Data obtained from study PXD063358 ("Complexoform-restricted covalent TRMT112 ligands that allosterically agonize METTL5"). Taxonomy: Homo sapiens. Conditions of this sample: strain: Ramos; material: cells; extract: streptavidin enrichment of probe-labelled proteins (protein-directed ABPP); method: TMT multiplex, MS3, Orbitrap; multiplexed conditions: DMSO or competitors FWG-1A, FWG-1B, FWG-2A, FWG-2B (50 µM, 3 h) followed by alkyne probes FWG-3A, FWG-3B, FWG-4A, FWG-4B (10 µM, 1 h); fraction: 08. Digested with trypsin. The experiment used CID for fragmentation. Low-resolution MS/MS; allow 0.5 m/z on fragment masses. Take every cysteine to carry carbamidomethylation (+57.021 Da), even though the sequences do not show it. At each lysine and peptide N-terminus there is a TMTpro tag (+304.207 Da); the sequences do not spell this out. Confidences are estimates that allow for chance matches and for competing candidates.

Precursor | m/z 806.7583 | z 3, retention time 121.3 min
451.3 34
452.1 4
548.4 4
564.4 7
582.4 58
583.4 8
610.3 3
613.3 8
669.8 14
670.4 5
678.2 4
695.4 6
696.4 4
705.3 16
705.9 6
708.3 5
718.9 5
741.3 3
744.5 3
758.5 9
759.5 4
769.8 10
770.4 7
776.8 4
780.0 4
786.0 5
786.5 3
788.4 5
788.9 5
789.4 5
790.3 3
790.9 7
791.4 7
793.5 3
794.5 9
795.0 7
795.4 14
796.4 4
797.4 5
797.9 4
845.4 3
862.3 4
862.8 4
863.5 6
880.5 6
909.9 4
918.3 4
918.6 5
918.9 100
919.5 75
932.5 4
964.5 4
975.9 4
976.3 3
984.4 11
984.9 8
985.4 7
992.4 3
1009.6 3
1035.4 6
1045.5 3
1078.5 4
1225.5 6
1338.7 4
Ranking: {"QGSMSPDAFLAEANLMK": "almost certain, 99%"}
Formula: C93[13C]14H174N22[15N]4O32S2
Precursor error: -2.0 ppm
Share of listed intensity explained: 55%
Cleavages seen: 10 of 16
Source protein: Tyrosine-protein kinase Lck (LCK, P06239)
Residues: 277-293
Stretches of unproven order: Q1-M4, P6-A8, A13-N14
Peak annotations:
451.3 34 y1
452.1 4 y1 13C
548.4 4 ?
564.4 7 y2-18
582.4 58 y2
583.4 8 y2 13C
610.3 3 ?
613.3 8 b9^2
669.8 14 b10^2
670.4 5 ?
678.2 4 ?
695.4 6 y3
696.4 4 ?
705.3 16 b11^2
705.9 6 ?
708.3 5 b4
718.9 5 ?
741.3 3 ?
744.5 3 ?
758.5 9 ?
759.5 4 ?
769.8 10 b12^2
770.4 7 ?
776.8 4 ?
780.0 4 ?
786.0 5 ?
786.5 3 ?
788.4 5 ?
788.9 5 ?
789.4 5 ?
790.3 3 ?
790.9 7 ?
791.4 7 y4-18
793.5 3 ?
794.5 9 ?
795.0 7 ?
795.4 14 b5
796.4 4 ?
797.4 5 ?
797.9 4 ?
845.4 3 ?
862.3 4 ?
862.8 4 ?
863.5 6 y5-17
880.5 6 y5
909.9 4 ?
918.3 4 ?
918.6 5 ?
918.9 100 b15^2
919.5 75 ?
932.5 4 ?
964.5 4 ?
975.9 4 ?
976.3 3 ?
984.4 11 b16^2 or y16-18^2
984.9 8 ?
985.4 7 ?
992.4 3 ?
1009.6 3 y6
1035.4 6 ?
1045.5 3 ?
1078.5 4 b8
1225.5 6 b9
1338.7 4 b10